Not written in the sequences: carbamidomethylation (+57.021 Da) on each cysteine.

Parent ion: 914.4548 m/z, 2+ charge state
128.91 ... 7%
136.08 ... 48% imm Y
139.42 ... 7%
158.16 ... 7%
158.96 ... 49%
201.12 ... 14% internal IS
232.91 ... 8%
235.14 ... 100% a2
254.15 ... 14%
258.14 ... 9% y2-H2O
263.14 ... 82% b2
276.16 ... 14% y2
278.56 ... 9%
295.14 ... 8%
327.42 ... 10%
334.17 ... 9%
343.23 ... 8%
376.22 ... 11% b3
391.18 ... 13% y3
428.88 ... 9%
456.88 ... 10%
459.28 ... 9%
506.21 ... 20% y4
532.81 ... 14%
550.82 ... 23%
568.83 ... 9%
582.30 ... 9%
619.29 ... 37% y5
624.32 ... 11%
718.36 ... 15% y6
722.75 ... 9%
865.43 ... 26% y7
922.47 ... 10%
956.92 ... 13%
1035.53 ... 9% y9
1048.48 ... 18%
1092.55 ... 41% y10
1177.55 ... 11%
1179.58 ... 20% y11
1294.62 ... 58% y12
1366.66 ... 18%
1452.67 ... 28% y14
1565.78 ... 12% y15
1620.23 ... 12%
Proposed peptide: YVISAN(+0.98)SGGLFVIDDEK 99%
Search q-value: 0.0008 | From protein: YNCE-like beta-propeller domain-containing protein (NCAV_0415, A0A2K5APS5) | Position in protein: 586-602 | Order taken from the database: Y1-V2, S4-A5, G9-L10, E16-K17

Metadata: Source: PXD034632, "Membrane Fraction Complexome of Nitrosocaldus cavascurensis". The sample is from Candidatus Nitrosocaldus cavascurensis. Sample details: material: cell membrane fraction; medium: freshwater medium with 1 mM ammonium chloride and 1 mM pyruvate; setting: bioreactor batch culture at 68 °C, pH 7.0; extract: n-dodecyl-beta-D-maltoside solubilized membrane proteins, blue-native PAGE gel bands. The protein sample was treated with trypsin for digestion. MS instrument: Q Exactive HF. The peak lists were processed by MaxQuant, which moves fragments of known charge to their 1+ m/z.